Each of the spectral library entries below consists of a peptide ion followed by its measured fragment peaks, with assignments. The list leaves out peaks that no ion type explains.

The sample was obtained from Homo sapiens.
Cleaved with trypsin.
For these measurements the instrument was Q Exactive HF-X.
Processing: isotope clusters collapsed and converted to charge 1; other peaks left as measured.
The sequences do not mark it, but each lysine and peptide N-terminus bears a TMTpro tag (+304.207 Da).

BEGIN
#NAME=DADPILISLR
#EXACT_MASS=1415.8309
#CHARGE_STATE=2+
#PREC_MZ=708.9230
"MZ","height [%]","label"
"158.093","8","y1-NH3"
"175.119","48","y1"
"271.177","6","y2-NH3"
"288.203","6","y2"
"305.214","8","intact tag"
"324.229","27","int. PIL"
"358.209","7","y3-NH3"
"375.235","10","y3"
"420.242","16","b1"
"437.313","8","int. PILI"
"488.320","6","y4"
"491.279","6","b2"
"606.307","73","b3"
"703.359","25","b4"
"811.541","100","y7"
"816.443","27","b5"
"997.606","7","y9"
END
ID confidence: very high

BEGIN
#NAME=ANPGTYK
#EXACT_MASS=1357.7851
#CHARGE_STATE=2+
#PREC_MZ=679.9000
"MZ","height [%]","label"
"305.214","37","intact tag"
"348.257","18","a1"
"376.252","55","b1"
"451.320","53","y1"
"462.300","16","a2"
"490.295","76","b2"
"614.384","21","y2"
"644.370","9","b4"
"671.389","9","p-NH3^2+"
"715.432","16","y3"
"745.417","17","b5"
"772.453","13","y4"
"851.496","9","y5-H2O"
"869.507","100","y5"
"908.482","8","b6"
"983.549","20","y6"
END
ID confidence: very high

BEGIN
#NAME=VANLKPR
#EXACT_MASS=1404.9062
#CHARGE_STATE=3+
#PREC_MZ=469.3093
"MZ","height [%]","label"
"112.087","20","imm(R-NH3)"
"158.093","23","y1-NH3"
"175.119","100","y1"
"255.145","35","y2-NH3"
"272.172","48","y2"
"305.214","57","intact tag"
"404.283","28","b1"
"475.321","18","b2"
"589.364","42","b3"
"1002.641","39","y6"
"1134.750","16","b5"
"1405.917","39","p"
END
ID confidence: very high

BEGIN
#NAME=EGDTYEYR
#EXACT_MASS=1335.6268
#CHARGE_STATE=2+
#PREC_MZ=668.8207
"MZ","height [%]","label"
"112.087","8","imm(R-NH3)"
"136.076","50","imm(Y)"
"158.093","21","y1-NH3"
"175.119","69","y1"
"265.119","10","int. TY"
"293.114","6","int. YE"
"321.156","21","y2-NH3"
"338.183","100","y2"
"394.162","7","int. TYE"
"434.258","8","b1"
"606.307","27","b3"
"630.289","6","y4"
"689.345","6","b4-H2O"
"707.354","22","b4"
"731.337","100","y5"
"842.418","8","a5"
"870.418","12","b5"
"903.385","29","y7"
"971.467","5","a6"
"999.460","20","b6"
"1336.636","56","p"
END
ID confidence: very high

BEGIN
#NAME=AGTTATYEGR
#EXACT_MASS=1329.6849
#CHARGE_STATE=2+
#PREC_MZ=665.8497
"MZ","height [%]","label"
"112.087","8","imm(R-NH3)"
"136.076","19","imm(Y)"
"158.093","14","y1-NH3"
"175.119","22","y1"
"215.114","8","y2-NH3"
"232.141","57","y2"
"305.215","5","intact tag"
"348.257","7","a1"
"361.183","5","y3"
"376.252","10","b1"
"524.246","6","y4"
"534.321","6","b3"
"625.294","5","y5"
"635.369","7","b4"
"656.846","7","p-H2O^2+"
"696.332","8","y6"
"706.406","11","b5"
"789.445","9","b6-H2O"
"797.379","5","y7"
"807.454","14","b6"
"955.450","15","y9"
"1330.692","100","p"
END
ID confidence: very high